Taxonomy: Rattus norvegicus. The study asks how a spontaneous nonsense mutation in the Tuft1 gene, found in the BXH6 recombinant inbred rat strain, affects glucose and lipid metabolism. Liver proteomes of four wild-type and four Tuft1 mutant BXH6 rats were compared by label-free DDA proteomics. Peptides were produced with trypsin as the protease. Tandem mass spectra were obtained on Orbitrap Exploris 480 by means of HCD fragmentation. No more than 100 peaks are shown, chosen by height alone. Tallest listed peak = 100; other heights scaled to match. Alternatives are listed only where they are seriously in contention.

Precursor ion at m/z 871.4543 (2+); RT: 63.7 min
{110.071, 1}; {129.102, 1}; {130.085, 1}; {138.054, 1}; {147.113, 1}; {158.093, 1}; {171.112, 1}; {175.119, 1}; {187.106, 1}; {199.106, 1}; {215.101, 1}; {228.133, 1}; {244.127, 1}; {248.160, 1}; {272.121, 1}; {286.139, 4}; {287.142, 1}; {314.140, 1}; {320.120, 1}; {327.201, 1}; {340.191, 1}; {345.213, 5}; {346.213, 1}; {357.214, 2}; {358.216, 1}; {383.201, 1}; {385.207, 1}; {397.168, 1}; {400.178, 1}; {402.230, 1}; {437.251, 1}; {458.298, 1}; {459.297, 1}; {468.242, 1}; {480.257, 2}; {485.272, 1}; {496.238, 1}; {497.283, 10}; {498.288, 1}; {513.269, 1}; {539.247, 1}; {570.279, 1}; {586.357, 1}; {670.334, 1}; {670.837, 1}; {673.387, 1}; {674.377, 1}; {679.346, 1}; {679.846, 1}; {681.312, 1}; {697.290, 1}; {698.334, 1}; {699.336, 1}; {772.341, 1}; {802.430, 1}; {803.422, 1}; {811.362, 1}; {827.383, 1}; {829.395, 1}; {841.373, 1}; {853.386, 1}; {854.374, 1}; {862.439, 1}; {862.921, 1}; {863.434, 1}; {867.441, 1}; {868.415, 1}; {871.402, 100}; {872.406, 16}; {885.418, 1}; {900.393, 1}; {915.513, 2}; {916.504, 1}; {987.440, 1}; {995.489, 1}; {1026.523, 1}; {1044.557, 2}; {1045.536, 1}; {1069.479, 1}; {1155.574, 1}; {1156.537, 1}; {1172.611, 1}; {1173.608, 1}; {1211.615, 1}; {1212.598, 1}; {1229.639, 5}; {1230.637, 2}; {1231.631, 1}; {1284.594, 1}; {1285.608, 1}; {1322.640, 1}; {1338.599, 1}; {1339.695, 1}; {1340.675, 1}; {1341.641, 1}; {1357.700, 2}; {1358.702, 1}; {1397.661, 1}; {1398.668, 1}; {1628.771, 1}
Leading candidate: IGDVQGQELESQLPTK (0.99)
Chemical formula: C74H124N20O28; Calculated mass: 1740.8894 Da; Share of listed intensity explained: 24%; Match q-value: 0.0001; Source protein: Deubiquitinating protein VCPIP1 (Vcpip1, Q8CF97); Location: 675-690; Taxon: Rattus norvegicus; Precursor neutral mass: 1740.894 Da; Stretches of unproven order: I1-G2
What each peak is: y1-H2O = 129.102, y1-NH3 = 130.085, y1 = 147.113, b2 = 171.112, int DV-CO = 187.106, int PT = 199.106, int DV = 215.101, int VQ = 228.133, y2 = 248.160, b3 = 286.139, b3 isotope = 287.142, y3-H2O = 327.201, y3 = 345.213, y3 isotope = 346.213, a4 = 357.214, a4 isotope = 358.216, b4 = 385.207, y4 = 458.298, y4 isotope = 459.297, a5 = 485.272, b5-NH3 = 496.238, b5 = 513.269, b6 = 570.279, y5 = 586.357, y12-H2O++ = 670.334, y12-H2O++ isotope = 670.837, y6 = 673.387, y12++ = 679.346, y12++ isotope = 679.846, b7-NH3 = 681.312, b7 = 698.334, y7 = 802.430, b8 = 827.383, precursor-H2O++ = 862.439, y8 = 915.513, y9 = 1044.557, y10-NH3 = 1155.574, b11 = 1156.537, y10 = 1172.611, y10 isotope = 1173.608, y11-H2O = 1211.615, y11-NH3 = 1212.598, y11 = 1229.639, y11 isotope = 1230.637, y11 2nd isotope = 1231.631, b12 = 1284.594, b12 isotope = 1285.608, y12-H2O = 1339.695, y12-NH3 = 1340.675, y12 = 1357.700, y12 isotope = 1358.702